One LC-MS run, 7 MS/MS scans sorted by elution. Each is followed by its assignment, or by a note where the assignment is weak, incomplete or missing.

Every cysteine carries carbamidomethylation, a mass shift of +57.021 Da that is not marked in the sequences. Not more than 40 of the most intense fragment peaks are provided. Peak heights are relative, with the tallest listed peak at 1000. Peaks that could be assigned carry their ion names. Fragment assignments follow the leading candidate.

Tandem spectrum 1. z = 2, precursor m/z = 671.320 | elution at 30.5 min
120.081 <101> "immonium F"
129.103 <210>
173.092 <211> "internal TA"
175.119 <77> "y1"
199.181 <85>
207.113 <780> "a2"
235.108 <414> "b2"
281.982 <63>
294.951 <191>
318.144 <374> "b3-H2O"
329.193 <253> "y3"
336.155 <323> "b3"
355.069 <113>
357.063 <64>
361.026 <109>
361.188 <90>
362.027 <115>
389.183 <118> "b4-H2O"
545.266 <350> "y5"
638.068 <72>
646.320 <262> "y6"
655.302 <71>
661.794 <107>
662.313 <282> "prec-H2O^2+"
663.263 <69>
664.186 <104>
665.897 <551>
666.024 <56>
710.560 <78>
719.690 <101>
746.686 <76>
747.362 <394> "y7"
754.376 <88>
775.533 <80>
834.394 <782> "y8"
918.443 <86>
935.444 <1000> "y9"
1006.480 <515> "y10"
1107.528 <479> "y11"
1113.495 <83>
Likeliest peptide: SFTATSTTSQ(deam)GPR (99%)
Mods: deamidation on Q10 | Explained intensity: 72% | Residues whose order the peaks leave open: S1-F2, S9-Q10, G11-P12

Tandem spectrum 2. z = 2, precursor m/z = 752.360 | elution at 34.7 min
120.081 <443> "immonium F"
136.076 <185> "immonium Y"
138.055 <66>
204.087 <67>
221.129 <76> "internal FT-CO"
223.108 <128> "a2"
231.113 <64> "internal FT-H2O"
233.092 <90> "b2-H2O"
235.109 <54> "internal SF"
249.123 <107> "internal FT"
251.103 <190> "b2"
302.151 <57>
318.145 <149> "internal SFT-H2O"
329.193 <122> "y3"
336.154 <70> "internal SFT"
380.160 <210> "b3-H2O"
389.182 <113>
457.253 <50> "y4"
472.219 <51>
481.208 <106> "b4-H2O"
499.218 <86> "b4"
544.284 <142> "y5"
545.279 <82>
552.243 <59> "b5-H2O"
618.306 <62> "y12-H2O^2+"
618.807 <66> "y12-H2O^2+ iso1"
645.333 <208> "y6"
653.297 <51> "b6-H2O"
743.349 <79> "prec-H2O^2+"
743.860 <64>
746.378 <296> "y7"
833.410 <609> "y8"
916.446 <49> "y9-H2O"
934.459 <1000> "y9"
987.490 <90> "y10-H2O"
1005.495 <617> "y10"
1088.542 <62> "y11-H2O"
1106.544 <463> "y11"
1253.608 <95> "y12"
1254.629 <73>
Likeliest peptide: YSFTATSTTSQGPR (99%)
Mods: none | Explained intensity: 91% | Residues whose order the peaks leave open: Y1-S2, G12-R14

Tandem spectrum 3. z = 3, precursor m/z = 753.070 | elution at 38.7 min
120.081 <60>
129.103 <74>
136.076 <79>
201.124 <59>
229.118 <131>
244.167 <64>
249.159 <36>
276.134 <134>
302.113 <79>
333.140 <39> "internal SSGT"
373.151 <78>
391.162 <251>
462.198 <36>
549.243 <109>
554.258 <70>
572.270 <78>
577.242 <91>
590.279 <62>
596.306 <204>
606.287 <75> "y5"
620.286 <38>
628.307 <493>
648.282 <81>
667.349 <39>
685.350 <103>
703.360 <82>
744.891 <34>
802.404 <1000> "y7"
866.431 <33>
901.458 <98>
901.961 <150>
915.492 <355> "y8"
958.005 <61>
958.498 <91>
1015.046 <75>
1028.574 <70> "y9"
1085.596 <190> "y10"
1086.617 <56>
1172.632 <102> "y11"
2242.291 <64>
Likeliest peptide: TPQ(deam)LRRSSGTSGLLPVEQSSR (50%); or TPQLRRSSGTSGLLPVEQSSR isolated at M+1 (40%)

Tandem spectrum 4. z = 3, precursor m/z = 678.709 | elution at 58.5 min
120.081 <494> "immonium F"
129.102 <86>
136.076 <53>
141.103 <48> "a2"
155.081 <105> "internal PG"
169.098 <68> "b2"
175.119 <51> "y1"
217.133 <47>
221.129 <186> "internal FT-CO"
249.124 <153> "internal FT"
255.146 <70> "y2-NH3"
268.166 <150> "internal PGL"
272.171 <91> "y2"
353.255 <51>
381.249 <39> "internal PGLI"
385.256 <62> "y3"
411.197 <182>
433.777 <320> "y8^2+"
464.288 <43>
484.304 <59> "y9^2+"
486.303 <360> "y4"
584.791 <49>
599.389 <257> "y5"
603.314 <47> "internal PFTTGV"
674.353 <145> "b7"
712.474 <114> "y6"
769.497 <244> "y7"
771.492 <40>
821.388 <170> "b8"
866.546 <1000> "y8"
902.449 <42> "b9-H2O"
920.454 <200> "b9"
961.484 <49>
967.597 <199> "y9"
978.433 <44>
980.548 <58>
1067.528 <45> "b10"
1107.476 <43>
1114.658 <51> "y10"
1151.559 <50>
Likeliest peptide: APFTTGVM(ox)VFTPGLITLPR (99%)
Mods: oxidation on M8 | Explained intensity: 86% | Residues whose order the peaks leave open: A1-P2, F3-V7

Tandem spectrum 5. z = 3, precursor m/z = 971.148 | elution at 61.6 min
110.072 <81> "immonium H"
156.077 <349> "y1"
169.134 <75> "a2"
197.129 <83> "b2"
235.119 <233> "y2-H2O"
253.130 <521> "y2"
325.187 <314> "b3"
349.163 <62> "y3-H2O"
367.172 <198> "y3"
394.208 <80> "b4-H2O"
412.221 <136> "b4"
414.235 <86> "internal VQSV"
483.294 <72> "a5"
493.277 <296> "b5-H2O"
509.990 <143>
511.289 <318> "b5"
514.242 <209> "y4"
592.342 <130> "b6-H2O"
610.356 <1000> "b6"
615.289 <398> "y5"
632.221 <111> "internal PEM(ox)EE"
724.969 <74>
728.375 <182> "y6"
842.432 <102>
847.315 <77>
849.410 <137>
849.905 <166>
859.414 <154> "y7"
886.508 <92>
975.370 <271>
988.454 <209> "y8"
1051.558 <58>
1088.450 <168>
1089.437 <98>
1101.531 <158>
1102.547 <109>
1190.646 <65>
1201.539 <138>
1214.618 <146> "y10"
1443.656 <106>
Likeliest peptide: PVQSVVPEM(ox)EESGAQLLLEMLTFNPH (99%)
Mods: oxidation on M9 | Explained intensity: 74% | Residues whose order the peaks leave open: P1-V2, P7-L16

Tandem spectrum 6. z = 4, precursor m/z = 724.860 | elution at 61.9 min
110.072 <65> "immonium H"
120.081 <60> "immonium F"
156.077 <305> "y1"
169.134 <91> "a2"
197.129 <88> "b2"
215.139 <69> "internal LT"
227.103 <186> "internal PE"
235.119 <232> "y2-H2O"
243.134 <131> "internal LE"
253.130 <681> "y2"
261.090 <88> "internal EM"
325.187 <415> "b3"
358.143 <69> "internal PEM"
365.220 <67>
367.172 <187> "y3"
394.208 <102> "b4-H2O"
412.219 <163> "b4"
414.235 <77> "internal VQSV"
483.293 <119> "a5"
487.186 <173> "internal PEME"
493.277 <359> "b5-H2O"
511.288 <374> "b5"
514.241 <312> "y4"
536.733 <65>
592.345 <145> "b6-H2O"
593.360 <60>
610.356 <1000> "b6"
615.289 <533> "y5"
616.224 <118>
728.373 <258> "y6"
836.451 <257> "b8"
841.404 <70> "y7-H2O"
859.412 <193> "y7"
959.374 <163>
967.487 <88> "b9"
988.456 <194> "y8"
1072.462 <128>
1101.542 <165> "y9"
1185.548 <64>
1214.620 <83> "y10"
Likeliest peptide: PVQSVVPEMEESGAQLLLEMLTFNPH isolated at M+1 (70%); or PVQSVVPEMEESGAQ(deam)LLLEMLTFNPH (20%)

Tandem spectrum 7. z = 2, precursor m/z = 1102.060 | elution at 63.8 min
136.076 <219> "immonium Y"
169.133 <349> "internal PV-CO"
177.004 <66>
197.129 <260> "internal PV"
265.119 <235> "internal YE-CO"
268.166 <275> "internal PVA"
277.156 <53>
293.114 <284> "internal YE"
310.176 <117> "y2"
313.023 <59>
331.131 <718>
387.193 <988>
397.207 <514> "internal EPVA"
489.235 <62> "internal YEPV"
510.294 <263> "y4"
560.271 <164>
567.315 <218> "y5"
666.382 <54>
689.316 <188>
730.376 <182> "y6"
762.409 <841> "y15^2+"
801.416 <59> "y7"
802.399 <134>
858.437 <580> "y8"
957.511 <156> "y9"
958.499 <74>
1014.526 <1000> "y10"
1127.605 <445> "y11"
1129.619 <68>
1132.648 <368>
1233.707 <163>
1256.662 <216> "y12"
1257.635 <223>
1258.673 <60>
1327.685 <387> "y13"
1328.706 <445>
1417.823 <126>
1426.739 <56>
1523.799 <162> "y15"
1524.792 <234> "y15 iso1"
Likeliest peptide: (carb)-TSRYEPVAEIGVGAYGTVYK (99%)
Mods: carbamylation on the N-terminus | Explained intensity: 64% | Residues whose order the peaks leave open: T1-E5, P6-V7, T17-V18, Y19-K20

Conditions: The sample under study is from Homo sapiens. MS2 fragmentation method: HCD.